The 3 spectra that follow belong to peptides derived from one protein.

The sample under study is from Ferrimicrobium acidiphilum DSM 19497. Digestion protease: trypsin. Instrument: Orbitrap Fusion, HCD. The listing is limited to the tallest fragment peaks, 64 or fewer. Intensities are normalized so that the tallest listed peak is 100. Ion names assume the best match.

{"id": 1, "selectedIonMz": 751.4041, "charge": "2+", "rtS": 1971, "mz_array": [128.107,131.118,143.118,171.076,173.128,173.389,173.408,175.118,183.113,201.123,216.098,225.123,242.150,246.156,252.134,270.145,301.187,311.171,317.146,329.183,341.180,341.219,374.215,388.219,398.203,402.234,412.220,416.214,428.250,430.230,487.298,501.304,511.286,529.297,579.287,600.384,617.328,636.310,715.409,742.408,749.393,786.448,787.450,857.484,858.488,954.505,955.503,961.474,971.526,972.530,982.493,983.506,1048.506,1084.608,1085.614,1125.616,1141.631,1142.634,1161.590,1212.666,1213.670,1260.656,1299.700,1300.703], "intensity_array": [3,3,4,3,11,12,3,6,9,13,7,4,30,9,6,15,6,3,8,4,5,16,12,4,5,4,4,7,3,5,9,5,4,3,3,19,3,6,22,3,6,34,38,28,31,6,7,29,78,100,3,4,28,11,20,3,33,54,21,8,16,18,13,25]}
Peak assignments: 579.287: y6, 636.310: y7, 749.393: y8, 961.474: y10, 1048.506: y11, 1161.590: y12, 1260.656: y13, 242.150: b2, 341.219: b3, 225.123: b2-NH3
Sequence: IQVISPDIGGGFGNK
Confidence in the match: almost certain, 99%
Likely co-fragmented peptide: VTSAGINAADLLQAR/2 at m/z 750.41, with 175.118: y1, 201.123: b2, 246.156: y2, 374.215: y3, 416.214: b5, 487.298: y4, 529.297: b6, 600.384: y5, 715.409: y6, 786.448: y7, 857.484: y8, 971.526: y9, 1084.608: y10, 1141.631: y11, 1212.666: y12, 1299.700: y13

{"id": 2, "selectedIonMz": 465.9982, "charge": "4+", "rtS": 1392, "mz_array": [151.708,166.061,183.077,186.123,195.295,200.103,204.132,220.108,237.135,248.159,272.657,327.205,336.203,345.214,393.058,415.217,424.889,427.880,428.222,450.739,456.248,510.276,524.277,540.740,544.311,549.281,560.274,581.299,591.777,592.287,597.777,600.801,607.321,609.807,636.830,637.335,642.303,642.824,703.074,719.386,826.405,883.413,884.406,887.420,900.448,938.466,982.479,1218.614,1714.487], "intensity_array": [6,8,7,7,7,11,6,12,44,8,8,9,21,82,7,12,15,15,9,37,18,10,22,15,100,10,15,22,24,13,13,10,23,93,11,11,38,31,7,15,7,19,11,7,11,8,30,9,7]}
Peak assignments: 248.159: y2, 345.214: y3, 544.311: y5, 272.657: y5++, 237.135: b2, 336.203: b3, 415.217: b8++, 450.739: b9++, 524.277: b10++, 581.299: b11++, 1218.614: b12, 609.807: b12++, 327.205: y3-H2O, 456.248: y4-NH3, 600.801: b12-H2O++, 200.103: AQ internal
Sequence: VHVLADHGAFNGVAQPTK
Confidence in the match: almost certain, 99%

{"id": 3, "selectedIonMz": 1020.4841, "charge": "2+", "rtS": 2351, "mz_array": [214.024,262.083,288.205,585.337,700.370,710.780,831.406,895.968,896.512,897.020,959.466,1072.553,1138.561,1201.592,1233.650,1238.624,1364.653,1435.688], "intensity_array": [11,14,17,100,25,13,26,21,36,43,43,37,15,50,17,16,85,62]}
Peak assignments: 288.205: y2, 585.337: y5, 700.370: y6, 831.406: y7, 959.466: y8, 1072.553: y9, 1201.592: y10, 1364.653: y11, 1435.688: y12
Sequence: MVTC[+57.0215]LAYELQMDPAELR
Confidence in the match: almost certain, 99%

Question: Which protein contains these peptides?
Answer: Carbon monoxide dehydrogenase large chain (cutL2, A0A0D8FV27).

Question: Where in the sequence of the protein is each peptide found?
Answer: IQVISPDIGGGFGNK (251-265), VHVLADHGAFNGVAQPTK (324-341), MVTCLAYELQMDPAELR (393-409).

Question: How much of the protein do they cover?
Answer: Sequence coverage: 50/807 residues, 6%.